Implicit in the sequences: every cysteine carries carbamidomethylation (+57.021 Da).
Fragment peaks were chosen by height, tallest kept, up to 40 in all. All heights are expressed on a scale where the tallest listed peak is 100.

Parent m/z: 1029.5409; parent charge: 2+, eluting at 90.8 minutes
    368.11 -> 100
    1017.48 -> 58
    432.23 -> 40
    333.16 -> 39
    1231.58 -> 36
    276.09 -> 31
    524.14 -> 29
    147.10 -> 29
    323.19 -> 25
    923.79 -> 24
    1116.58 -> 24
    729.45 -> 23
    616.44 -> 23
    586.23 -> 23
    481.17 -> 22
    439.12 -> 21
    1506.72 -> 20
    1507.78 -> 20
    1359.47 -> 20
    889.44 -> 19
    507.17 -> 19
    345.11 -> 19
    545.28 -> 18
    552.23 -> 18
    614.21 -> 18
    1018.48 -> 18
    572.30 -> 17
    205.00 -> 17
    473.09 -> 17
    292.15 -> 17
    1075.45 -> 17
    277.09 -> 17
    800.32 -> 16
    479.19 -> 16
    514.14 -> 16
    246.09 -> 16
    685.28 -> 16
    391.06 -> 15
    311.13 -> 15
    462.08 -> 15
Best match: GFYLAFQDVGACIALVSVK
Confidence: firm, 99%
Formula: C96H148N22O26S
Precursor mass error: +0.8 ppm
Explained intensity: 59%
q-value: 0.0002
Neutral mass: 2057.067 Da
Residues whose order the peaks leave open: G1-F2, F6-Q7, G10-A11, I13-A14
Labelled peaks:
y1: 147.10
b2: 205.00
y2: 246.09
y3: 333.16
b3: 368.11
y4: 432.23
b4: 481.17
a5: 524.14
y5: 545.28
b5: 552.23
y6 or y12++: 616.44
y7: 729.45
y8: 889.44
y10: 1017.48
y10 M+1: 1018.48
y11: 1116.58
y12: 1231.58
y14: 1506.72
y14 M+1: 1507.78

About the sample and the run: Peptides were produced with trypsin as the protease. Precursors were fragmented using HCD. Low-resolution MS/MS; allow 0.5 m/z on fragment masses.